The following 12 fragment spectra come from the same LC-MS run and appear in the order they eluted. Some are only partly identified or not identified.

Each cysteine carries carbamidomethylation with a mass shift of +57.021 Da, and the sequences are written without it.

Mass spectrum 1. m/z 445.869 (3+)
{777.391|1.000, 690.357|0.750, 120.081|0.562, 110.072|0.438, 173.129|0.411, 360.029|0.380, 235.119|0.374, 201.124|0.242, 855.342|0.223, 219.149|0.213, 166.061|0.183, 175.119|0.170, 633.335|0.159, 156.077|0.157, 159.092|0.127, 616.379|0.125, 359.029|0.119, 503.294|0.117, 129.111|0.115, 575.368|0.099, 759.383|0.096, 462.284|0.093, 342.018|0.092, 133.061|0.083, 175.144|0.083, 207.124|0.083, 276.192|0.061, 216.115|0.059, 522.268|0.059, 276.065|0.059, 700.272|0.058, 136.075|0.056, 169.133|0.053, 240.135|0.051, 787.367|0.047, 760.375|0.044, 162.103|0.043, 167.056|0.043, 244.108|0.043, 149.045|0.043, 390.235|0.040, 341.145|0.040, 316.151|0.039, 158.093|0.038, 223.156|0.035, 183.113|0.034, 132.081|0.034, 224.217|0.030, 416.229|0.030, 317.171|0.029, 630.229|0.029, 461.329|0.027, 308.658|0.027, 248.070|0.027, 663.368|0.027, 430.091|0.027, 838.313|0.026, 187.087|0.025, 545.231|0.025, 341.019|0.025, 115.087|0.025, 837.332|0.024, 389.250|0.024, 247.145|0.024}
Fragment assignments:
110.072	imm(H)
120.081	imm(F)
156.077	y1
219.149	a2
247.145	b2
341.145	internal PQD
545.231	y9^2
630.229	y5
700.272	internal PQDCAQ
837.332	y7-H2O
838.313	y7-NH3
855.342	y7
Top hit: VFPHPQDCAQH (prob. 30%)

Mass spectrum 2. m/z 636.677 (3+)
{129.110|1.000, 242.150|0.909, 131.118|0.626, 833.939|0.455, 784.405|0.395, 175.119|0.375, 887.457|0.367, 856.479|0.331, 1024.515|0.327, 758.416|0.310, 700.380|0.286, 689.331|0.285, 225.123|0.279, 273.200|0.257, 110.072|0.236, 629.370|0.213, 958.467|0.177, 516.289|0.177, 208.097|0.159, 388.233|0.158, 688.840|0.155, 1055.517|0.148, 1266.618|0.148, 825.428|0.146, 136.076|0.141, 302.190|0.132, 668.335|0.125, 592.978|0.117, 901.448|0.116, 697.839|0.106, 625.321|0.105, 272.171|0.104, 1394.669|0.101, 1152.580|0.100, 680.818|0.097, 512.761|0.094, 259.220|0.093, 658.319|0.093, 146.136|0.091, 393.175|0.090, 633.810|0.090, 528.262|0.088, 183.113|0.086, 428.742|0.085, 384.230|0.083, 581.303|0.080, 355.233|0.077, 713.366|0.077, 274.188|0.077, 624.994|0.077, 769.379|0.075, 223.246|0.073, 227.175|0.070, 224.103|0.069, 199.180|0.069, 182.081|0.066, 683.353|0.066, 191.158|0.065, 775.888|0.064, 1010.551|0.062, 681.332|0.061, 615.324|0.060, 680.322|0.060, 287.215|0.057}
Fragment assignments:
110.072	imm(H)
175.119	y1
274.188	y2
388.233	y3
512.761	y8^2
516.289	y4
629.370	y5
633.810	y10^2
758.416	y6
887.457	y7
1024.515	y8
1152.580	y9
1266.618	y10
Top hit: RLKVSGNQHEELQNVR at M+1 (prob. 70%) / RLKVSGN(deam)QHEELQNVR (prob. 20%)
The extra dalton could be deamidation or an isotope peak.

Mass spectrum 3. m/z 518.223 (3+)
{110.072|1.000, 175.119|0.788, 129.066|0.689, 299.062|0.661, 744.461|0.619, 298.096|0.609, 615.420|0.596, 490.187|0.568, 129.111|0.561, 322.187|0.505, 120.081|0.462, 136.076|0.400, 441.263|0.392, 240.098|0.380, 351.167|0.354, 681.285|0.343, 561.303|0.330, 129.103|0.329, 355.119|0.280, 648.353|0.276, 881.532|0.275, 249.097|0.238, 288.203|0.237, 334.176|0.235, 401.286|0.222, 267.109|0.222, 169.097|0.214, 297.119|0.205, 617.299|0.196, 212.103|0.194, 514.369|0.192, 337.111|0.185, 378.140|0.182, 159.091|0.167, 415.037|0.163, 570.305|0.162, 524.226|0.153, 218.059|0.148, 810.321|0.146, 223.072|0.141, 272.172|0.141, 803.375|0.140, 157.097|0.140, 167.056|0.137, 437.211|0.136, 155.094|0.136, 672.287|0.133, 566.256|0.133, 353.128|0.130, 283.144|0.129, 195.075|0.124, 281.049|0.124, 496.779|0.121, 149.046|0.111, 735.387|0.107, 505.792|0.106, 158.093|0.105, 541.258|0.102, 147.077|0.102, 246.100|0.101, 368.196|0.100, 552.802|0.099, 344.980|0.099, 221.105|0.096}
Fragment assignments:
110.072	imm(H)
120.081	imm(F)
158.093	y1-NH3
175.119	y1
249.097	b2-NH3
322.187	y2
437.211	y3
524.226	b5-NH3
541.258	b5
566.256	y4
672.287	b6
681.285	y5
810.321	y6
Top hit: QHAFGMAEN(deam)EDFR (prob. 99%)
Modifications: deamidation on N9
Theoretical neutral mass: 1551.6412 Da
Cleavages seen: 8 of 12
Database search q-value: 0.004

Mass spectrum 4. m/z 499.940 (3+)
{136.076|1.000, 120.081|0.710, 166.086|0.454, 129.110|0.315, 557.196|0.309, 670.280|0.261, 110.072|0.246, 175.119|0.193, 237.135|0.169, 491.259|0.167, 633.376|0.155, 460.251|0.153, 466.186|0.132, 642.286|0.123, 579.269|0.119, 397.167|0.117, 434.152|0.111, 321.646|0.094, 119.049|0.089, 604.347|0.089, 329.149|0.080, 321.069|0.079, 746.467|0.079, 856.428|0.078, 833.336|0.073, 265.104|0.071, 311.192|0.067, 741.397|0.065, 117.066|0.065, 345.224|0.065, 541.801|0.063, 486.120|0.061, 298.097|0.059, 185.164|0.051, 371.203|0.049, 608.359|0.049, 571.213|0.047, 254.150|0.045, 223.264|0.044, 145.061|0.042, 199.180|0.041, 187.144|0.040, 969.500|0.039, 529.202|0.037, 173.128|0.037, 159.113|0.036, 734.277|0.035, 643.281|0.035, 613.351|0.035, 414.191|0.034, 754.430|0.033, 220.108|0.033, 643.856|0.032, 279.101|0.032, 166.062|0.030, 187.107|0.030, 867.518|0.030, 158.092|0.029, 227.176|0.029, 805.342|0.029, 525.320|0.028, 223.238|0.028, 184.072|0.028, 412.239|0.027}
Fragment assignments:
110.072	imm(H)
117.066	a2
145.061	b2
158.092	y1-NH3
175.119	y1
184.072	b3-H2O
371.203	y6^2
491.259	y4
541.801	y9^2
604.347	y5
741.397	y6
856.428	y7
969.500	y8
Top hit: GSGTLLLDHISQTR (prob. 99%)
Modifications: none
Theoretical neutral mass: 1496.7947 Da
Cleavages seen: 8 of 13
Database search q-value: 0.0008

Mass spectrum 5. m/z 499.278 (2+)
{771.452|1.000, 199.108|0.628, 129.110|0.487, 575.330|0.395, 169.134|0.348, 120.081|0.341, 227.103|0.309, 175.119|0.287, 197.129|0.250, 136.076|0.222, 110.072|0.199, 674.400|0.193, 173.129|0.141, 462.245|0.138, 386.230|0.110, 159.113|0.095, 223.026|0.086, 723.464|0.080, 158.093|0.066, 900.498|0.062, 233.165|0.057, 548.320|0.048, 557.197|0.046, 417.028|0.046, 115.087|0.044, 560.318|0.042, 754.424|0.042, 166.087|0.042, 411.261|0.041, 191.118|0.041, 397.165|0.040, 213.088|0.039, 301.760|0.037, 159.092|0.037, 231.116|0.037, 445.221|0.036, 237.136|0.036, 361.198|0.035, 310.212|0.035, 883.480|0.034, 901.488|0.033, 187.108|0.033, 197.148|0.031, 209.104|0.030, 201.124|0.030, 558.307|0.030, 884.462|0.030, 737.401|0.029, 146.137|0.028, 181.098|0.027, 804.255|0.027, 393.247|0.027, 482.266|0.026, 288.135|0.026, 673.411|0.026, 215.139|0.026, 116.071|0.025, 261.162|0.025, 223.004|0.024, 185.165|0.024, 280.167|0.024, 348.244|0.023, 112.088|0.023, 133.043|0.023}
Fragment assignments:
112.088	imm(R-NH3)
158.093	y1-NH3
159.092	imm(W)
169.134	internal PV-CO
175.119	y1
197.129	internal PV
199.108	a2
215.139	internal IT
227.103	b2
288.135	internal TW
310.212	internal PVI
361.198	y2
386.230	y6^2
411.261	internal PVIT
445.221	y3-NH3
462.245	y3
558.307	y4-NH3
575.330	y4
674.400	y5
754.424	y6-NH3
771.452	y6
900.498	y7
Top hit: PEPVITWR (prob. 99%)
Modifications: none
Theoretical neutral mass: 996.5393 Da
Cleavages seen: 7 of 7
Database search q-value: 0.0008

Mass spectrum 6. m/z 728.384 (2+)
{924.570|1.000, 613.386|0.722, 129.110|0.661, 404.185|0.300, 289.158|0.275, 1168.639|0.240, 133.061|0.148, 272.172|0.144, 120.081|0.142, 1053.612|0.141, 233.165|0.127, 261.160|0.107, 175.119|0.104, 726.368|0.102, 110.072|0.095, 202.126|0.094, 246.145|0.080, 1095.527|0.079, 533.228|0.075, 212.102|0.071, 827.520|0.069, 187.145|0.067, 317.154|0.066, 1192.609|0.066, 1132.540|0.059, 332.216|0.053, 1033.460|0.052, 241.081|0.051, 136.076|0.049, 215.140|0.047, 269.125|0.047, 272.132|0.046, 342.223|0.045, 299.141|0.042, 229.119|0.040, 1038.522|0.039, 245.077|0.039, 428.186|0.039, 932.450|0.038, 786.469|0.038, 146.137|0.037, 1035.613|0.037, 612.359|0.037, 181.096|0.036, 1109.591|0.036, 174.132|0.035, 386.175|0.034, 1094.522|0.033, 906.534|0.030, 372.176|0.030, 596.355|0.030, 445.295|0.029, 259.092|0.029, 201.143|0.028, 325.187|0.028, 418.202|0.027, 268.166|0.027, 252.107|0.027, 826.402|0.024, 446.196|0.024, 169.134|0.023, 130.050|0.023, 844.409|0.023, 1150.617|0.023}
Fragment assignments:
110.072	imm(H)
120.081	imm(F)
133.061	y1
229.119	y2-NH3
233.165	a2
246.145	y2
261.160	b2
612.359	b5
826.402	y8-H2O
844.409	y8
1038.522	b9
1109.591	b10
1192.609	b11-H2O
Top hit: FLITHNPTNATLN (prob. 75%)

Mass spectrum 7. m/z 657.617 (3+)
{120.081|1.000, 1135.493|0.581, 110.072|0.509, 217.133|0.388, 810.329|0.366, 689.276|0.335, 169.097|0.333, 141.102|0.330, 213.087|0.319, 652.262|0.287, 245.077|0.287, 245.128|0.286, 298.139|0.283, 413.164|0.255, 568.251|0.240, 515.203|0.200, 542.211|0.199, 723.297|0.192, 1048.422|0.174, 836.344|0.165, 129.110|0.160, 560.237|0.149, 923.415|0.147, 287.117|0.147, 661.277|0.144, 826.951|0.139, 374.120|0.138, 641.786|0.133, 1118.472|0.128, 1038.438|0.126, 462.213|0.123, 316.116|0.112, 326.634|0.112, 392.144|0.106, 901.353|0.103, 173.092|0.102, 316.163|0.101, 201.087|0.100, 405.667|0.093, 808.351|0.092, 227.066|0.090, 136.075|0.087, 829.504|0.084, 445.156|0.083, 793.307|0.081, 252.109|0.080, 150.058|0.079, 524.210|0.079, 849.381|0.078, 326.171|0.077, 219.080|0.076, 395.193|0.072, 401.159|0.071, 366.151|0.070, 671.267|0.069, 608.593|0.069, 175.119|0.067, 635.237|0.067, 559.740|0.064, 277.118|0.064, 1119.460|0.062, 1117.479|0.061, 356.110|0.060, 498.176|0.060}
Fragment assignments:
110.072	imm(H)
120.081	imm(F)
141.102	internal PA-CO
150.058	y1
169.097	internal PA
173.092	internal AE-CO
201.087	internal AE
213.087	internal PD
217.133	a2
227.066	internal ED-H2O
245.077	internal ED
245.128	b2
252.109	internal HN
277.118	internal EF
287.117	y2
298.139	internal PAE
316.116	internal AED
316.163	b3
326.171	internal PDL
326.634	y5^2
356.110	internal EDE-H2O
366.151	internal HNN
374.120	internal EDE
392.144	internal DEF
401.159	y3
405.667	y7^2
413.164	internal PAED
445.156	internal AEDE
462.213	y8^2
498.176	y4-NH3
515.203	y4
542.211	internal PAEDE
559.740	y10-NH3^2
560.237	b5
568.251	y10^2
608.593	y16^3
635.237	y5-NH3
641.786	y11^2
652.262	y5
661.277	a6
671.267	b6-H2O
689.276	b6
723.297	y6
793.307	y7-NH3
808.351	a7
810.329	y7
836.344	b7
923.415	y8
1038.438	y9
1048.422	b9
1117.479	y10-H2O
1118.472	y10-NH3
1135.493	y10
Top hit: FPAEDEFPDLSAHNNHM (prob. 98%)
Modifications: none
Theoretical neutral mass: 1969.8265 Da
Cleavages seen: 15 of 16
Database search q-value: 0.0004

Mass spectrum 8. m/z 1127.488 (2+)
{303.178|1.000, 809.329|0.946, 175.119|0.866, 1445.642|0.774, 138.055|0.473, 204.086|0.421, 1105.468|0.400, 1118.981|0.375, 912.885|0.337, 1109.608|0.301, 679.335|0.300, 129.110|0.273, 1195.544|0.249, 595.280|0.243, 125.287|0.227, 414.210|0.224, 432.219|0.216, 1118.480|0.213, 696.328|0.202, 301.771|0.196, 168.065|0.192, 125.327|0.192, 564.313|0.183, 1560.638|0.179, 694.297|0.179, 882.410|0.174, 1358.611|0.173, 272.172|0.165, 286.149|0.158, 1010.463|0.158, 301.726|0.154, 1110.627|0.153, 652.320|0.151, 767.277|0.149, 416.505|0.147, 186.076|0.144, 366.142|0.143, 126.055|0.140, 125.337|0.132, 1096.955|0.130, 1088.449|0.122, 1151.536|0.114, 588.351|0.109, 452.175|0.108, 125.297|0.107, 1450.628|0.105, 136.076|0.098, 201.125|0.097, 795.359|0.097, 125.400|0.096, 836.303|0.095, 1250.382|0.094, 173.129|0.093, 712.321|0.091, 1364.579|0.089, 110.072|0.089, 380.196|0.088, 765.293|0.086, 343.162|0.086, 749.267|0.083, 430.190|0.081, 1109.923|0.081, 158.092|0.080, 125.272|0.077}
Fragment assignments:
136.076	imm(Y)
158.092	y1-NH3
173.129	a2
175.119	y1
201.125	b2
286.149	y2-NH3
303.178	y2
414.210	y3-H2O
432.219	y3
452.175	b4
595.280	y4
694.297	b6
696.328	y5
809.329	b7
882.410	y6
1010.463	y7
1118.480	parent-H2O^2
1118.981	parent-NH3^2
1195.544	y9
1358.611	y10
1445.642	y11
Top hit: TVNDLEDSYGQQWTYEQR and a sodium ion in place of a proton (+21.982 Da), position not fixed by the fragments (prob. 90%)

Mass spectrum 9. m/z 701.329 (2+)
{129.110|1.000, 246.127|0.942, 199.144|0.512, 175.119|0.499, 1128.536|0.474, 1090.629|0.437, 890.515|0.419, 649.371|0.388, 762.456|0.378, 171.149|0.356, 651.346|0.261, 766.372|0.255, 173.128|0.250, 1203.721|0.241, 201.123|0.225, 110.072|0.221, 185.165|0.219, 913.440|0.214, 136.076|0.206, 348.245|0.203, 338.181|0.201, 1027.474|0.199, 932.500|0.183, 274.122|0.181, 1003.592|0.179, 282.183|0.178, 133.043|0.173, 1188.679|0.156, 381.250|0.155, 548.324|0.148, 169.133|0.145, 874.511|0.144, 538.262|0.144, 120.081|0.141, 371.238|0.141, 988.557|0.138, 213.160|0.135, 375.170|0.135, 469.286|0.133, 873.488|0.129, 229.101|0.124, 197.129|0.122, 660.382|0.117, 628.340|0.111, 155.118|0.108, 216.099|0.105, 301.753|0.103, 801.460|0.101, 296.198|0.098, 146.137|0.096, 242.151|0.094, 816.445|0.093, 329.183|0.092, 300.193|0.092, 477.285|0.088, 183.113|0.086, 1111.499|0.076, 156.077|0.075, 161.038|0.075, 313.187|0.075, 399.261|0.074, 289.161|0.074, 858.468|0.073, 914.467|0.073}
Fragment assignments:
120.081	imm(F)
133.043	a1
136.076	imm(Y)
175.119	y1
246.127	a2
274.122	b2
329.183	internal LTN
338.181	y2
375.170	b3
538.262	y4
651.346	y5
766.372	y6
913.440	y7
1027.474	y8
1111.499	y9-NH3
1128.536	y9
Top hit: CLTNFDLAEYR (prob. 99%)
Modifications: only the fixed ones
Theoretical neutral mass: 1400.6395 Da
Cleavages seen: 8 of 10
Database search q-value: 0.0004

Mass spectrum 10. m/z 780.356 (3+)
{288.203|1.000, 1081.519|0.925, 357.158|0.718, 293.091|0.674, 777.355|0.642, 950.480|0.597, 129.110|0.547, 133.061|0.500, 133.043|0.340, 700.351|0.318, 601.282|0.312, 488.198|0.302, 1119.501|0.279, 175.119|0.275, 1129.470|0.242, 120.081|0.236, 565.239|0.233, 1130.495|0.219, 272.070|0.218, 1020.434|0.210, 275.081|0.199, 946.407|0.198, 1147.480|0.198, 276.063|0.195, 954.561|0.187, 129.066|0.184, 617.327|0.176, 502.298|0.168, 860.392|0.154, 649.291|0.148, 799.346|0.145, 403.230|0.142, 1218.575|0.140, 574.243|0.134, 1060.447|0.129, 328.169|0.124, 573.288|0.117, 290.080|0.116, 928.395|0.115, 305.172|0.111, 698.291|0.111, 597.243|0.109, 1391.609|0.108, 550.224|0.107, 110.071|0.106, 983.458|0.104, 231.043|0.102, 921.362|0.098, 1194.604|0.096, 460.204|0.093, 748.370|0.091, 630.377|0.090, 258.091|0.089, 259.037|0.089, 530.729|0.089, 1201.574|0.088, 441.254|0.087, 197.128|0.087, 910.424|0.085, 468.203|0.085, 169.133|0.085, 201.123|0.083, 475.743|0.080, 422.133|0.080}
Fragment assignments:
110.071	imm(H)
133.043	a1
133.061	y1
258.091	b2
275.081	y2-H2O
276.063	y2-NH3
293.091	y2
328.169	internal PVM
357.158	b3
422.133	y3
441.254	internal PVML
460.204	a4
488.198	b4
550.224	internal PHEDA
573.288	a5
601.282	b5
649.291	internal PHEDAV
700.351	b6
860.392	b16^2
1081.519	b10-H2O
Top hit: CPVMLVVGDQAPHEDAVVECN (prob. 90%)
Modifications: only the fixed ones
Theoretical neutral mass: 2338.0392 Da
Cleavages seen: 9 of 20
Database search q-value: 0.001

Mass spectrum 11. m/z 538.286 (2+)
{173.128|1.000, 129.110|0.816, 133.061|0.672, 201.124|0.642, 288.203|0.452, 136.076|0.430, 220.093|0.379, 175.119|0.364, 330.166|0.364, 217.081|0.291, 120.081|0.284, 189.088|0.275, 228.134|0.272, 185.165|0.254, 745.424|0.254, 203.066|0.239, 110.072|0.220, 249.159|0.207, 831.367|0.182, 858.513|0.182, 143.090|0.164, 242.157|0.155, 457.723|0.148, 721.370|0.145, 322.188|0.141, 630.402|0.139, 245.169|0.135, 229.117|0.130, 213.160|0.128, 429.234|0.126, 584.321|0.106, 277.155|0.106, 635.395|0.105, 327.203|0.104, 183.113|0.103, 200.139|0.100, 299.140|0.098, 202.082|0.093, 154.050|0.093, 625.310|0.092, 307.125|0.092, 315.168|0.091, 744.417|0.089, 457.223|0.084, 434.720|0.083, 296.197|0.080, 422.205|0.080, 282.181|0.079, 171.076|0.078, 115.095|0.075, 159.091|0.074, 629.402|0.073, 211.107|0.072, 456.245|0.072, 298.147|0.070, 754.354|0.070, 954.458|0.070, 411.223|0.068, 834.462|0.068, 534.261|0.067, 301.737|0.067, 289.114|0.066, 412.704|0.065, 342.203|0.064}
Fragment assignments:
133.061	y1
173.128	a2
183.113	b2-H2O
201.124	b2
202.082	y2-H2O
203.066	y2-NH3
220.093	y2
289.114	y3-H2O
307.125	y3
315.168	internal NLS
327.203	internal VLN
330.166	b3
342.203	internal LEV
411.223	b4-H2O
429.234	b4
456.245	internal EVLN
Top hit: SLEVLNLSSN (prob. 99%)
Modifications: none
Theoretical neutral mass: 1074.5557 Da
Cleavages seen: 6 of 9
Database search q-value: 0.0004

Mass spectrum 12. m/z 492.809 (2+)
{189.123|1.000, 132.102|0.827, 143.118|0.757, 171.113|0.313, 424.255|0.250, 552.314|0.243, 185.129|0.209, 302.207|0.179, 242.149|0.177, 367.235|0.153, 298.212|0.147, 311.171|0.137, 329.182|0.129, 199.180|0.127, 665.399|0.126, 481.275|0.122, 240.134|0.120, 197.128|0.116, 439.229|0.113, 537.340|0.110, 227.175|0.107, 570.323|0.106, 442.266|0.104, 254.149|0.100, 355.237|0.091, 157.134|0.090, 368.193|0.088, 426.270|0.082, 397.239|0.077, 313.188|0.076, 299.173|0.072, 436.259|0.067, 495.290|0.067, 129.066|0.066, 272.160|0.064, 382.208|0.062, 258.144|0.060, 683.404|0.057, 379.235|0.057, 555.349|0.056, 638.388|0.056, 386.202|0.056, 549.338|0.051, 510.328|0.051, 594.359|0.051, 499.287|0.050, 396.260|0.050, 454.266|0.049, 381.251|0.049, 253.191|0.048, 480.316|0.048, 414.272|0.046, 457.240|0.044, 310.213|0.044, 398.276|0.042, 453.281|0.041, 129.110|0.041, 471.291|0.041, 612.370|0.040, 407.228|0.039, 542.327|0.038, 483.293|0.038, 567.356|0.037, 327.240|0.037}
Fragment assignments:
129.066	b2
132.102	y1
171.113	y2-H2O
189.123	y2
240.134	internal LGS-H2O
242.149	b3
254.149	internal SIA-H2O
258.144	internal LGS
272.160	internal SIA
298.212	internal IAL
299.173	b4
302.207	y3
329.182	internal ALGS
368.193	b5-H2O
386.202	b5
471.291	a6
481.275	b6-H2O
499.287	b6
542.327	a7
552.314	b7-H2O
570.323	b7
665.399	b8-H2O
683.404	b8
Top hit: GALGSIALLGL (prob. 99%)
Modifications: none
Theoretical neutral mass: 983.6015 Da
Cleavages seen: 9 of 10
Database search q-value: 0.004

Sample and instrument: The sample analysed here came from Homo sapiens. Conditions of this sample: material: brain tissue, entorhinal cortex; clinical group: Alzheimer's disease (Braak stage III-IV); extract: NAS-d3 chemical acetylation, unenriched peptides (global proteome and acetylome). Digestion enzyme: trypsin. Tandem mass spectra were obtained on Q Exactive HF by means of HCD fragmentation.